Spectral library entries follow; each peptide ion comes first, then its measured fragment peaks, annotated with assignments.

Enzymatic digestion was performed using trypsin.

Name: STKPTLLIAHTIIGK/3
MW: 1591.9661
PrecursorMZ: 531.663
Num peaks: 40
84.087 68
86.103 61
110.074 17 H immonium
120.087 17
129.107 100
130.092 14
147.116 17 y1
171.115 21
181.105 22
187.151 28
204.138 28 y2
209.104 14
209.131 18
239.119 21
292.141 21
294.186 46
310.154 21
317.220 24 y3
361.194 14
397.281 19
405.237 31
423.236 14 int(IAHT)
425.291 17
430.285 14 y4
465.285 14 int(HTII)
536.319 17
573.341 14 b11-H2O²⁺
610.354 24 b6-H2O
631.392 11
649.394 21
668.388 17 y6
721.419 11 y7-H2O
739.430 23 y7
741.461 17 b7
845.507 14
847.475 11
852.511 25 y8
852.554 14
942.554 11
965.573 11 y9
Match confidence: almost certain

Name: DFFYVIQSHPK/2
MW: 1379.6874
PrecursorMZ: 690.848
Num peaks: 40
110.079 16
113.080 26
120.088 67
129.111 17
136.082 30
157.126 15
159.097 20
187.148 19
197.113 16
198.095 16
221.114 16
225.105 23
235.112 100 a2
235.141 33
242.162 18
244.173 39 y2
263.110 33 b2
263.140 23
283.138 24
283.165 16
298.156 13
308.170 13
311.147 30
327.187 14
329.178 16 int(IQS)
345.202 13
389.175 18
410.178 20 b3
416.175 13
433.213 14
508.229 10
519.162 10
526.266 11
542.224 10
596.305 10 y5
673.430 10
700.381 10
709.385 26 y6
808.471 19 y7
971.505 17 y8
Match confidence: almost certain